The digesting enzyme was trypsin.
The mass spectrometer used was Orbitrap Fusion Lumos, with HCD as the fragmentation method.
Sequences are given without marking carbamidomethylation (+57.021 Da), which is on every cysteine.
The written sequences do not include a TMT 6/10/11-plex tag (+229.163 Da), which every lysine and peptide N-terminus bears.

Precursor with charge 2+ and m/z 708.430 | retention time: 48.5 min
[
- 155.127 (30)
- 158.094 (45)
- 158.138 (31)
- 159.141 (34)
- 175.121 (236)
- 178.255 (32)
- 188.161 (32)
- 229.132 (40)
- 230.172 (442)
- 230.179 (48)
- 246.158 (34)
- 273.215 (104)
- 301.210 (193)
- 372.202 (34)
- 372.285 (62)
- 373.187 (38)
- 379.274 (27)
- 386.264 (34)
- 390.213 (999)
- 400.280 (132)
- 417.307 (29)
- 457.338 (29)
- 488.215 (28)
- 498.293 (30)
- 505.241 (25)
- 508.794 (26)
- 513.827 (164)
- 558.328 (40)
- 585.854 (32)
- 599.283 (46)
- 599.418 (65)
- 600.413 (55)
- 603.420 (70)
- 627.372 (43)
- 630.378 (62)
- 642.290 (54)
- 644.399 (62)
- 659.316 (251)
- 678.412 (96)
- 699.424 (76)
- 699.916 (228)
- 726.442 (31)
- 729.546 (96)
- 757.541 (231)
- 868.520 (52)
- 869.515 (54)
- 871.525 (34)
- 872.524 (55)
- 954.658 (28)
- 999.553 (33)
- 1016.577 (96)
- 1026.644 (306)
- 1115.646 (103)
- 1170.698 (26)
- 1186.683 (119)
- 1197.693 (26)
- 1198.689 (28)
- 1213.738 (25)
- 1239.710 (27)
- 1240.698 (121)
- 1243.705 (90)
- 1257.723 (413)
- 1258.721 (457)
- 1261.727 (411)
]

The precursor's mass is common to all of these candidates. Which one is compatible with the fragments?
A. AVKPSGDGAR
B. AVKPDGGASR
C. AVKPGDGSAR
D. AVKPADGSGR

C: AVKPGDGSAR.

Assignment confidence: 99%
What each peak is:
| m/z | ion |
|---|---|
| 158.094 | y1-NH3 |
| 175.121 | y1 |
| 229.132 | y2-NH3 |
| 230.172 | whole tag |
| 246.158 | y2 |
| 273.215 | a1 |
| 301.210 | b1 |
| 372.202 | y4-H2O |
| 372.285 | a2 |
| 373.187 | y4-NH3 |
| 390.213 | y4 |
| 400.280 | b2 |
| 457.338 | int(VK) |
| 488.215 | y5-NH3 |
| 505.241 | y5 |
| 508.794 | y8²⁺ |
| 513.827 | b6²⁺ |
| 558.328 | y9²⁺ |
| 585.854 | b8²⁺ |
| 627.372 | int(KPGD) |
| 642.290 | y7-NH3 |
| 659.316 | y7 |
| 699.424 | precursor-H2O²⁺ |
| 699.916 | precursor-NH3²⁺ |
| 729.546 | a3 |
| 757.541 | b3 |
| 999.553 | y8-NH3 |
| 1016.577 | y8 |
| 1026.644 | b6 |
| 1115.646 | y9 |
| 1170.698 | b8 |